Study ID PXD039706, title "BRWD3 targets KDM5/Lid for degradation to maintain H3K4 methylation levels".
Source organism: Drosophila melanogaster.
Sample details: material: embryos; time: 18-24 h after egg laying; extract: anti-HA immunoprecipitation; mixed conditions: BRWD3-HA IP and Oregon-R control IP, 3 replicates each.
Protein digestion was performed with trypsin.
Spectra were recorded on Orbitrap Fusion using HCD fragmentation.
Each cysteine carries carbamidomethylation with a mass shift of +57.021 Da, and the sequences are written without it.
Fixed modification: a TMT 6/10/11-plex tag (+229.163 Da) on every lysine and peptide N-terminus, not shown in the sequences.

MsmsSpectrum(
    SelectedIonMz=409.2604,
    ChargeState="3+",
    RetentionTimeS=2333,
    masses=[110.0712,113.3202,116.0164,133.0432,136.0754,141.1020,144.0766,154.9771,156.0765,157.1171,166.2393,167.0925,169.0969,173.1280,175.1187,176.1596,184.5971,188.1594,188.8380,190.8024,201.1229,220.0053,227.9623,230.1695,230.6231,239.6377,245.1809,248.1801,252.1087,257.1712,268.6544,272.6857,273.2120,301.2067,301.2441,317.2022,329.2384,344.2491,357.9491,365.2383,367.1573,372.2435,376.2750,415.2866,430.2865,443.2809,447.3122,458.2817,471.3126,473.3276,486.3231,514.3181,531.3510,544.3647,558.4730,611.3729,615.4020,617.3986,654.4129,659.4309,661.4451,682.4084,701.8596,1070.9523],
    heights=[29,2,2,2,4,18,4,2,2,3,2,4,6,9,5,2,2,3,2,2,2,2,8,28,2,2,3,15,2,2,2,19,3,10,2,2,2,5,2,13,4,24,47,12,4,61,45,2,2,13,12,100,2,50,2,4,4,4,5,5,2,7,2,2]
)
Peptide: AAAAPAPAK (very strong)
Modifications: only the fixed ones; Error: -0.2 ppm; Share of listed intensity explained: 72%; Order not fixed by the main ion series: none
Fragment annotation:
ion	m/z
AP-CO internal	141.1020
AP internal	169.0969
whole tag	230.1695
y3++	272.6857
a1	273.2120
b1	301.2067
a2	344.2491
b2	372.2435
y1	376.2750
a3	415.2866
y2-NH3	430.2865
b3	443.2809
y2	447.3122
a4	486.3231
b4	514.3181
y3	544.3647
b5	611.3729
y4	615.4020
a6	654.4129
b6	682.4084